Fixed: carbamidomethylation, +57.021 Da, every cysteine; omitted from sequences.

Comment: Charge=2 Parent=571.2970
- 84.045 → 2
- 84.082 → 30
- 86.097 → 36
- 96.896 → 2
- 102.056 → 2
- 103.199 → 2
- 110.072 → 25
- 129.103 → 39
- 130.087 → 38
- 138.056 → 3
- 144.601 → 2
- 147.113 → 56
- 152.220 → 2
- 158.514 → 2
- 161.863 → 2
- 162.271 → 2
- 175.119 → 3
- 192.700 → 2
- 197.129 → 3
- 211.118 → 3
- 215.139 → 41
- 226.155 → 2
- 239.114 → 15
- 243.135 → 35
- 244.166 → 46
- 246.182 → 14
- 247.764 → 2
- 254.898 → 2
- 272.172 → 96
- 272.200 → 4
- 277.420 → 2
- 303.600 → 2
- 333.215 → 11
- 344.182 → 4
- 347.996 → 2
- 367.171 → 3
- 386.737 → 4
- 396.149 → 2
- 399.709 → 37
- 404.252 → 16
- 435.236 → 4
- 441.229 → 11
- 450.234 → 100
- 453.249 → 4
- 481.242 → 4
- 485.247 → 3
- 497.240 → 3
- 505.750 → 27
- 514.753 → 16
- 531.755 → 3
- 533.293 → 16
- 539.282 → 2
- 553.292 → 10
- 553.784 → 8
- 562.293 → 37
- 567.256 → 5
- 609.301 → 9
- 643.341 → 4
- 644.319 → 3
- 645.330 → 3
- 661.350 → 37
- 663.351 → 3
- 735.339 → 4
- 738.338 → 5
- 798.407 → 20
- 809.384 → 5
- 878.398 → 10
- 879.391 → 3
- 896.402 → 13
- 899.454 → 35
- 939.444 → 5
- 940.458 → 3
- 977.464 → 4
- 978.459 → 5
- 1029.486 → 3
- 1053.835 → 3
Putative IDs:
* LETHQEASVK - 0.99
Monoisotopic mass: 1140.5775 Da | Precursor mass error: +1.7 ppm | Intensity explained: 75% | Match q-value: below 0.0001 | Order not fixed by the main ion series: none
Matched peaks:
y(1)+	147.113
y(2)+	246.182
y(3)+	333.215
y(4)+	404.252
y(5)+	533.293
y(6)+	661.350
y(7)+	798.407
y(7)++	399.709
y(8)+	899.454
y(8)++	450.234
y(9)++	514.753
b(2)+	243.135
b(3)+	344.182
b(4)+	481.242
b(5)+	609.301
b(6)+	738.338
b(7)+	809.384
b(8)+	896.402
y(1)-H2O+	129.103
y(1)-NH3+	130.087
y(6)-H2O+	643.341
y(6)-NH3+	644.319
y(8)-H2O++	441.229
y(9)-H2O++	505.750
b(8)-H2O+	878.398
b(8)-NH3+	879.391
b(9)-H2O+	977.464
b(9)-NH3+	978.459
a(2)+	215.139
a(4)+	453.249
p-H2O++	562.293
TH-CO internal	211.118
TH internal	239.114
THQ internal	367.171
imm(E-H2O)	84.045
imm(K-NH3)	84.082
imm(L/I)	86.097
imm(E)	102.056
imm(H)	110.072

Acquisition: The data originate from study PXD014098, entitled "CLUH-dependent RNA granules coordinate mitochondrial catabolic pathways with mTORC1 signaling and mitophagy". The sample comes from Mus musculus. Proteolysis: trypsin. Instrument = Q Exactive; fragmentation = HCD.